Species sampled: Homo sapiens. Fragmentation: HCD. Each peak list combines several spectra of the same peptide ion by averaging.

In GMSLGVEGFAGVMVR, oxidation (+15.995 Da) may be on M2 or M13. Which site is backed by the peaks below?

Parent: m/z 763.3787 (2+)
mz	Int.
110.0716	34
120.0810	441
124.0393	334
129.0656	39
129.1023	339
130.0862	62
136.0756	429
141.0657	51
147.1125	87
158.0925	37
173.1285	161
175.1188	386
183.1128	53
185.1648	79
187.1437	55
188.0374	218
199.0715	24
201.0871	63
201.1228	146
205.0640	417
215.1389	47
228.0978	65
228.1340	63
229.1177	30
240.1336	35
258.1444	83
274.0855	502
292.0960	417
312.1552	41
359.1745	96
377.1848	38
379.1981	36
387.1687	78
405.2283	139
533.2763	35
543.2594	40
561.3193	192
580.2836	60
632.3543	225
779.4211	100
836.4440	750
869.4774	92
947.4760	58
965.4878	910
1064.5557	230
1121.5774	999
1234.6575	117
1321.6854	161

With the modification at M2, the peptide reads GM[Oxidation]SLGVEGFAGVMVR. A modification at M2 accounts for y(8) at 836.4440, y(9) at 965.4878 and y(11) at 1121.5774, whereas one at M13 does not.

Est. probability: 99%
Assignments: immonium F (120.0810) | int. AG (129.0656) | b(2)-CH4SO (141.0657) | y(1)-NH3 (158.0925) | int. SL-CO (173.1285) | y(1) (175.1188) | int. SL-H2O (183.1128) | int. SL (201.1228) | b(2) (205.0640) | b(3)-CH4SO (228.0978) | int. AGV (228.1340) | int. VE (229.1177) | int. SLG-H2O (240.1336) | int. SLG (258.1444) | b(3)-H2O (274.0855) | b(3) (292.0960) | int. AGVM (359.1745) | b(4)-H2O (387.1687) | y(3) (405.2283) | b(6)-H2O (543.2594) | y(5) (561.3193) | y(6) (632.3543) | y(7) (779.4211) | y(8) (836.4440) | y(9)-H2O (947.4760) | y(9) (965.4878) | y(10) (1064.5557) | y(11) (1121.5774) | y(12) (1234.6575) | y(13) (1321.6854)